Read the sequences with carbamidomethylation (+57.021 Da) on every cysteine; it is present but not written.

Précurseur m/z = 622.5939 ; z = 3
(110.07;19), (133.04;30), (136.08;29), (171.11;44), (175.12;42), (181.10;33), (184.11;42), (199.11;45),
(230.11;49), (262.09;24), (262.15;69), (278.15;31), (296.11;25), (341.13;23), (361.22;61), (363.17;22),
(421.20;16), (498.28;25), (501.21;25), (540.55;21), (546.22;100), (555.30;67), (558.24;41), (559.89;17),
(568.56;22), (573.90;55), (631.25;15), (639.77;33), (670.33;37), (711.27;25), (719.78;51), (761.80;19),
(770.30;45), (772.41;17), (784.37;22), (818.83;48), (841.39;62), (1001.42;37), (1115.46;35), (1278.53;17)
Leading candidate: AGTPTCYNCGNDGHVSR
Estimated probability: 99%
Modifications: only the fixed ones | Elemental formula: C73H112N26O28S2 | Explained intensity: 83% | Cleavages seen: 14 of 16 | Protein: Zinc knuckle domain protein (A0A0F7SHP6) | Position in protein: 20-36 | Taxon: Phaffia rhodozyma
Peaks accounted for: 110.07 (immonium H), 133.04 (immonium C(cam)), 136.08 (immonium Y), 171.11 (int. TP-CO), 175.12 (y1+), 181.10 (int. TP-H2O), 199.11 (int. TP), 230.11 (b3+), 262.09 (int. TC), 262.15 (y2+), 278.15 (y5++), 361.22 (y3+), 421.20 (y8++), 498.28 (y4+), 501.21 (y9++), 546.22 (y14+++), 555.30 (y5+), 558.24 (y10++), 631.25 (y11-NH3++), 639.77 (y11++), 670.33 (y6+), 711.27 (y12-NH3++), 719.78 (y12++), 761.80 (y13-NH3++), 770.30 (y13++), 784.37 (y7+), 818.83 (y14++), 841.39 (y8+), 1001.42 (y9+), 1115.46 (y10+), 1278.53 (y11+)

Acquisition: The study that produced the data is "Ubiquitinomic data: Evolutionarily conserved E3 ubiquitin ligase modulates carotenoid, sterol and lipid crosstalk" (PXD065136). Sample source (organism): Phaffia rhodozyma. Experimental condition: strain: CBS 6938; genotype: wild type; material: cells; time: 12 h culture; extract: K-ε-GG ubiquitin remnant peptide enrichment. The protease here was trypsin. MS instrument: Q Exactive HF-X | fragmentation: HCD.